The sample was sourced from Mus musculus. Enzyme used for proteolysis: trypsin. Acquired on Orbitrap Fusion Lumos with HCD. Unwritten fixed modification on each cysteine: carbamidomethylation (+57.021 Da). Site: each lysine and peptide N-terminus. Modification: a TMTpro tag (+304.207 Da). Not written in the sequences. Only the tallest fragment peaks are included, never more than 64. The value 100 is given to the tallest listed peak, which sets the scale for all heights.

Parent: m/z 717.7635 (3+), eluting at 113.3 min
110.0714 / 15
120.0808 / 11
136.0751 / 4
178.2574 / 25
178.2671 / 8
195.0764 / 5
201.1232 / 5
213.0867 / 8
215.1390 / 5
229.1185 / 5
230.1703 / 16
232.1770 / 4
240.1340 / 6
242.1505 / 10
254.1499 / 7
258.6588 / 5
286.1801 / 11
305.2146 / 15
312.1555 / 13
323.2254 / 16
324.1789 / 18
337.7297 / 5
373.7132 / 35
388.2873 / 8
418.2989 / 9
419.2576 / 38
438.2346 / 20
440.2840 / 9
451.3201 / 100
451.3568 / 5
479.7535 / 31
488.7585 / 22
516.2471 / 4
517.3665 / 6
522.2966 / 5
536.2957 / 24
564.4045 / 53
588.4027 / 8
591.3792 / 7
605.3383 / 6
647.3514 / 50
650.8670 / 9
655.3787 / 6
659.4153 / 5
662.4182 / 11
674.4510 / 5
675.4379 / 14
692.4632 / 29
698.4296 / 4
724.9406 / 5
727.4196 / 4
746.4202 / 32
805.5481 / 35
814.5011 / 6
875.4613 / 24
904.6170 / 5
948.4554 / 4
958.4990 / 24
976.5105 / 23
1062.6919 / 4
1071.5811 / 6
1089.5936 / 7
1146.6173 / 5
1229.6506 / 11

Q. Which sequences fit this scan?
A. NPMVETLGTVLQLK
Confidence: 0.99

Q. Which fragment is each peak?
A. 451.3201 [y1+], 564.4045 [y2+], 692.4632 [y3+], 805.5481 [y4+], 904.6170 [y5+], 1062.6919 [y7+], 419.2576 [b1+], 647.3514 [b3+], 746.4202 [b4+], 875.4613 [b5+], 976.5105 [b6+], 1089.5936 [b7+], 1146.6173 [b8+], 674.4510 [y3-H2O+], 675.4379 [y3-NH3+], 958.4990 [b6-H2O+], 1071.5811 [b7-H2O+], 1229.6506 [b9-H2O+], 201.1232 [internal TV], 215.1390 [internal TL], 229.1185 [internal VE], 242.1505 [internal LQ], 305.2146 [whole tag]

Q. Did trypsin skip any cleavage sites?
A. No missed sites.

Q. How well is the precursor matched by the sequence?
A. Error in ppm: +2.6 (calculated m/z 717.7616).

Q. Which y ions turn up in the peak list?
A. y1, y2, y3, y4, y5 and y7.

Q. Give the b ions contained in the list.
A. b1, b3, b4, b5, b6, b7 and b8.